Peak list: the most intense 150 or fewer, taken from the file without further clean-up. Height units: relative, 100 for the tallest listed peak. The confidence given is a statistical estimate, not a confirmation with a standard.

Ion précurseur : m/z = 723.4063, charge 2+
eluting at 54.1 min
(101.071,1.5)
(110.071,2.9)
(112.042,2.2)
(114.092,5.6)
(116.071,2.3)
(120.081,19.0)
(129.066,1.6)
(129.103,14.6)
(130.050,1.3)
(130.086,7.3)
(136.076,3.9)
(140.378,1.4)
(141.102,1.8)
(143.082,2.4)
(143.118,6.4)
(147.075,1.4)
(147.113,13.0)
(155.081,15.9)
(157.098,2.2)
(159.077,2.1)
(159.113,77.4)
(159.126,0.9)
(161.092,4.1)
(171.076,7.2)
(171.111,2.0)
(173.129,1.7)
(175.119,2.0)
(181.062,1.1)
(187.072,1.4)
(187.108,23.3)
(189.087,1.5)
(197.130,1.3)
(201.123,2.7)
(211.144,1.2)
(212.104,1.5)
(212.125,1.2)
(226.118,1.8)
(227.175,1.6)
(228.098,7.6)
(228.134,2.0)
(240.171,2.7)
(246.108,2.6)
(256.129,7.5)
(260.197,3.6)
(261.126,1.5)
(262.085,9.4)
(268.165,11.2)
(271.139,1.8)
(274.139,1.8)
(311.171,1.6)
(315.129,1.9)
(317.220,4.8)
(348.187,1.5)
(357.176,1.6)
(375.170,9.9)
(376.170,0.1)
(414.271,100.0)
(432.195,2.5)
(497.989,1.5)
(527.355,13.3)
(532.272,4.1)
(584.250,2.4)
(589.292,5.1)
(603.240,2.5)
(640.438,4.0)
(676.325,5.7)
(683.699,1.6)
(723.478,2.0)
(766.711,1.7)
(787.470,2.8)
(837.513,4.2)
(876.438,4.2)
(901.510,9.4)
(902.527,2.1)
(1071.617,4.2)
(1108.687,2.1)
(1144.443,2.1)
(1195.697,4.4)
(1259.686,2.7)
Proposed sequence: SVSTGLNM(ox)LLPGIK
Est. probability: 0.99
Elemental formula: C63H112N16O20S | Theoretical neutral mass: 1444.7960 Da | Precursor mass error: +1.4 ppm | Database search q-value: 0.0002 | Precursor neutral mass: 1444.798 Da
Explained peaks: 129.103 y1-18, 130.086 y1-17, 143.118 internal GL-28, 147.113 y1, 155.081 internal PG, 159.077 internal TG, 159.113 a2, 161.092 internal ST-28, 171.076 internal ST-18, 171.111 internal GL, 187.108 b2, 189.087 internal ST, 211.144 internal LP, 227.175 internal LL, 228.098 internal STG-18, 228.134 internal LN, 246.108 internal STG, 256.129 b3-18, 260.197 y2, 261.126 internal M(ox)L, 262.085 internal NM(ox), 268.165 internal LPG, 274.139 b3, 317.220 y3, 357.176 b4-18, 375.170 internal LNM(ox), 376.170 internal LNM(ox) M+1, 414.271 y4, 527.355 y5, 640.438 y6, 723.478 y7-64, 787.470 y7, 837.513 y8-64, 901.510 y8, 1071.617 y10, 1195.697 y12-64, 1259.686 y12

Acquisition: Recorded for this sample: organism: Treponema pedis; material: cell pellet. The digestion used trypsin. MS instrument: Q Exactive.